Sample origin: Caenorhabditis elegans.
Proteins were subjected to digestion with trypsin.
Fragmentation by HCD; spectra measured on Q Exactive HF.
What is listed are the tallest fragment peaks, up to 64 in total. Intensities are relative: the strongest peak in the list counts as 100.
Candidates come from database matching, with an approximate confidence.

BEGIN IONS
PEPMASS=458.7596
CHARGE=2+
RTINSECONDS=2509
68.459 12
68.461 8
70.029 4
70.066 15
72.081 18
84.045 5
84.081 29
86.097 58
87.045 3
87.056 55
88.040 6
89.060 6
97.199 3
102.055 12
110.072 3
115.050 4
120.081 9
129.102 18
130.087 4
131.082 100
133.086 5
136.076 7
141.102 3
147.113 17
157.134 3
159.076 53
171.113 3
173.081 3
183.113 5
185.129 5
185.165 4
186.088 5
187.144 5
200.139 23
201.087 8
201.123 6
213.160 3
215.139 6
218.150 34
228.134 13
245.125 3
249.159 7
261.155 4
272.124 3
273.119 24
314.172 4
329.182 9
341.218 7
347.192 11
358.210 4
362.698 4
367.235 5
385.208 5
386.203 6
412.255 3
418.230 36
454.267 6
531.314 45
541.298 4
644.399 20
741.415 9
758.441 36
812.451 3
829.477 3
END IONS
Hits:
1) SANLLAEAK, probability 99%
Modifications: none
Chemical formula: C39H69N11O14
Theoretical neutral mass: 915.5025 Da
Backbone bonds with an ion: 8 of 8
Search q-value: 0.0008
From protein: Immunoglobulin G-binding protein A (spa, P38507)
Protein's organism: Staphylococcus aureus
Termini: one end was not made by the enzyme
Identified fragments: 84.045 -> Imm-E-18, 84.081 -> Imm-K-17, 86.097 -> Imm-L/I, 87.056 -> Imm-N, 102.055 -> Imm-E, 129.102 -> y1-18, 130.087 -> y1-17, 131.082 -> a2, 147.113 -> y1, 157.134 -> int. LA-28, 159.076 -> b2, 185.129 -> int. LA, 186.088 -> int. AN, 200.139 -> y2-18, 201.087 -> int. AE, 201.123 -> y2-17, 218.150 -> y2, 228.134 -> int. NL, 245.125 -> a3, 272.124 -> int. AEA, 273.119 -> b3, 314.172 -> int. LAE, 329.182 -> y3-18, 341.218 -> int. NLL, 347.192 -> y3, 358.210 -> a4, 385.208 -> int. LAEA, 386.203 -> b4, 412.255 -> int. ANLL, 418.230 -> y4, 531.314 -> y5, 644.399 -> y6, 741.415 -> y7-17, 758.441 -> y7, 812.451 -> y8-17, 829.477 -> y8